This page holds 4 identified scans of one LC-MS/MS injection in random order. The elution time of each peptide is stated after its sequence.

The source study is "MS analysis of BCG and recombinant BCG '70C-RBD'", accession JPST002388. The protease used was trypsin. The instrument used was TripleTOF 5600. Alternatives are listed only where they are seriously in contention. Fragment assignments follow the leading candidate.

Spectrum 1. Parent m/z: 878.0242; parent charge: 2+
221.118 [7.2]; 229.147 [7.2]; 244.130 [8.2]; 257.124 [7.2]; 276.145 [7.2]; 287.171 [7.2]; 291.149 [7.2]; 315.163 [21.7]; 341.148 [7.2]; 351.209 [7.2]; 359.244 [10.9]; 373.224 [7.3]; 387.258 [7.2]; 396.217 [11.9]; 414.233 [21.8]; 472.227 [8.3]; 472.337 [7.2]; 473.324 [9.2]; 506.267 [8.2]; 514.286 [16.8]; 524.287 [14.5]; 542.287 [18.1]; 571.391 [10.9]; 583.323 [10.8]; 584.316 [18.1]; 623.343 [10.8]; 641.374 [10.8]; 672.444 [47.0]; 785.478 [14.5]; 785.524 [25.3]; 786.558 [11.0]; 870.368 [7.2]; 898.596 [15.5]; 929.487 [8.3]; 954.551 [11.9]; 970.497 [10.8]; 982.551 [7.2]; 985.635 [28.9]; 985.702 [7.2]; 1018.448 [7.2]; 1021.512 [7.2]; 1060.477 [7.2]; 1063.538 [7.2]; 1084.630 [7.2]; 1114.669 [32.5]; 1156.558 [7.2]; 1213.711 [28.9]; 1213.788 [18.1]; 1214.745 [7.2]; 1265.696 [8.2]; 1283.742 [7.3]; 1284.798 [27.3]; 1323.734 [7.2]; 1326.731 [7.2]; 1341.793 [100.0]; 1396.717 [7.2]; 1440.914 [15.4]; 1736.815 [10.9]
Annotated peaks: 359.244 is y(3) | 472.337 is y(4) | 571.391 is y(5) | 672.444 is y(6) | 785.524 is y(7) | 898.596 is y(8) | 985.635 is y(9) | 1114.669 is y(10) | 1213.788 is y(11) | 1284.798 is y(12) | 1341.793 is y(13) | 1440.914 is y(14) | 244.130 is b(3) | 315.163 is b(4) | 414.233 is b(5) | 542.287 is b(7) | 641.374 is b(8) | 970.497 is b(11) | 1283.742 is b(14) | 396.217 is b(5)-H2O | 524.287 is b(7)-H2O | 623.343 is b(8)-H2O | 1265.696 is b(14)-H2O | 287.171 is a(4)
Suggested sequence: SVGAVGAVESILTVLALR 0.99
Elution time: 27.3 minutes

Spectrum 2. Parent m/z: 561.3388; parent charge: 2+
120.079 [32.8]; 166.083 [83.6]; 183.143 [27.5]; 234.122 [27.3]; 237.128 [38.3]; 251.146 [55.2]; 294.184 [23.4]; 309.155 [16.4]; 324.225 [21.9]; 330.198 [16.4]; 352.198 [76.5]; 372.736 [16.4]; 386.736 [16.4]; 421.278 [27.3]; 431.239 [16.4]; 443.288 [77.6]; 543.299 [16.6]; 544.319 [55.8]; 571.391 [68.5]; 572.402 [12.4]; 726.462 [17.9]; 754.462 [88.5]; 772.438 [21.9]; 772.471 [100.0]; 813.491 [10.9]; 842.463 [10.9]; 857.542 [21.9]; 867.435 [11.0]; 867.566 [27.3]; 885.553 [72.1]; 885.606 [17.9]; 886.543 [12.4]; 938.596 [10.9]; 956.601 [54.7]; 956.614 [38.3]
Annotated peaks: 166.083 is y(1) | 237.128 is y(2) | 251.146 is b(2) | 352.198 is b(3) | 330.198 is b(6)++ | 772.471 is b(7) | 386.736 is b(7)++ | 885.553 is b(8) | 443.288 is b(8)++ | 956.601 is b(9) | 431.239 is b(4)-H2O | 544.319 is b(5)-H2O | 754.462 is b(7)-H2O | 867.566 is b(8)-H2O | 938.596 is b(9)-H2O | 324.225 is internal LPL | 421.278 is internal PLPL | 120.079 is imm F | 886.543 is b(8) M+1
Suggested sequence: LHTPLPLLAF 0.99
Elution time: 26.1 minutes

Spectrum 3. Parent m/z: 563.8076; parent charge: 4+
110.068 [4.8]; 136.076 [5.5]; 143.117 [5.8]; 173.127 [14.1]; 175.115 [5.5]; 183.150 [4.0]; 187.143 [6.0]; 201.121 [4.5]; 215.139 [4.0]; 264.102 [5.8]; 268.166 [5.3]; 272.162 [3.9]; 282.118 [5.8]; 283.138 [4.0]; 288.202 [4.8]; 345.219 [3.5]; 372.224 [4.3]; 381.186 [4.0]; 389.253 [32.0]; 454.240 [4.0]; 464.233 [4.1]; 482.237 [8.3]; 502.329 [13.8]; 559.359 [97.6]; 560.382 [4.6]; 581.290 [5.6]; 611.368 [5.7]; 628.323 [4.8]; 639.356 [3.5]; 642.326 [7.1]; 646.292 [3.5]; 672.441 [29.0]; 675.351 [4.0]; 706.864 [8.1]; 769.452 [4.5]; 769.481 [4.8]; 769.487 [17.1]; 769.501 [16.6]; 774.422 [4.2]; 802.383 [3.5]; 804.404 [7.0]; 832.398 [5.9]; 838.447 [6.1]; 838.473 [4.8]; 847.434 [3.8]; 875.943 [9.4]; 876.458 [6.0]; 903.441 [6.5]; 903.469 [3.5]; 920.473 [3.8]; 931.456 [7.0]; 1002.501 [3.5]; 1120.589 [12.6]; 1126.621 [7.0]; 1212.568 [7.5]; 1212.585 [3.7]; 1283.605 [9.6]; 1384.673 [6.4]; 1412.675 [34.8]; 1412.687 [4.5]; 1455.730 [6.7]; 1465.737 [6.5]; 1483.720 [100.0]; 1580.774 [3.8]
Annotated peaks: 175.115 is y(1) | 288.202 is y(2) | 389.253 is y(3) | 502.329 is y(4) | 559.359 is y(5) | 672.441 is y(6) | 769.487 is y(7) | 201.121 is b(2) | 482.237 is b(5) | 581.290 is b(6) | 838.447 is b(8) | 1120.589 is b(11) | 1283.605 is b(12) | 642.326 is b(12)++ | 1412.687 is b(13) | 706.864 is b(13)++ | 1483.720 is b(14) | 1580.774 is b(15) | 847.434 is b(16)++ | 875.943 is b(17)++ | 372.224 is y(3)-NH3 | 464.233 is b(5)-H2O | 1465.737 is b(14)-H2O | 173.127 is a(2) | 454.240 is a(5) | 1384.673 is a(13) | 1455.730 is a(14) | 1126.621 is prec++ | 187.143 is internal IT-CO | 215.139 is internal IT | 268.166 is internal PLG | 272.162 is internal GIT | 282.118 is internal SGH | 283.138 is internal PGQ | 381.186 is internal SGHV | 136.076 is imm Y | 876.458 is b(17)++ M+1
Suggested sequence: SLSGHVTRPGQYEAPLGITLR 0.99
Elution time: 18.9 minutes

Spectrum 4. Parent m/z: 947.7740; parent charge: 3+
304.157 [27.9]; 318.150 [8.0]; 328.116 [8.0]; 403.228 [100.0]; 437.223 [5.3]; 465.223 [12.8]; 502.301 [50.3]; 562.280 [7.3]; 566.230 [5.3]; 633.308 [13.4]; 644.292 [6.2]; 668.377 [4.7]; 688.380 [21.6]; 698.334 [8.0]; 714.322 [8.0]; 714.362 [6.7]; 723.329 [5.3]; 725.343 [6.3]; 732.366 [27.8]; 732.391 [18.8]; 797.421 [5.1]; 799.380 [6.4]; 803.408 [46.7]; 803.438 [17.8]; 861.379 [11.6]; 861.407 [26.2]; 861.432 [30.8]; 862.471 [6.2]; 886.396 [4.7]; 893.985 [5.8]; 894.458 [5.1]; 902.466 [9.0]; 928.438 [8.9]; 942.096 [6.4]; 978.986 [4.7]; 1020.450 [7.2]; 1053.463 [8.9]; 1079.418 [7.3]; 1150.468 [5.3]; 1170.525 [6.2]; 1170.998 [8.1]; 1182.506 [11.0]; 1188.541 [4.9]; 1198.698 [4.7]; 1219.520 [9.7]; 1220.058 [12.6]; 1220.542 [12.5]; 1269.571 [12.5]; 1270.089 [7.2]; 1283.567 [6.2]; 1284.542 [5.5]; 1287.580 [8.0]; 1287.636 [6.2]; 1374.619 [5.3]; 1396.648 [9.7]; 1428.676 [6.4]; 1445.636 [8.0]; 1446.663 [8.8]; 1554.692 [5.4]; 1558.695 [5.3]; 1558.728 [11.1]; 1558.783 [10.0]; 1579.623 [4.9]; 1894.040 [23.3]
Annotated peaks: 304.157 is y(2) | 403.228 is y(3) | 502.301 is y(4) | 688.380 is y(5) | 803.408 is y(6) | 902.466 is y(7) | 1053.463 is y(8) | 1182.506 is y(9) | 1283.567 is y(10) | 1396.648 is y(11) | 1554.692 is y(13) | 318.150 is b(3) | 465.223 is b(4) | 562.280 is b(5) | 633.308 is b(6) | 732.366 is b(7) | 861.407 is b(8) | 1188.541 is b(11) | 1287.580 is b(12) | 1374.619 is b(13) | 1445.636 is b(14) | 1558.728 is b(15) | 725.343 is y(12)-H2O++ | 668.377 is b(7)-CH4SO | 714.362 is b(7)-H2O | 797.421 is b(8)-CH4SO | 894.458 is b(9)-CH4SO | 1170.525 is b(11)-H2O | 1269.571 is b(12)-H2O | 437.223 is a(4) | 942.096 is prec-NH3+++ | 328.116 is internal PDD | 1446.663 is b(14) M+1
Suggested sequence: VAM[Oxidation]FPAVEPDDVSALTEC[Trioxidation]VDWVVER 0.90
Elution time: 26.4 minutes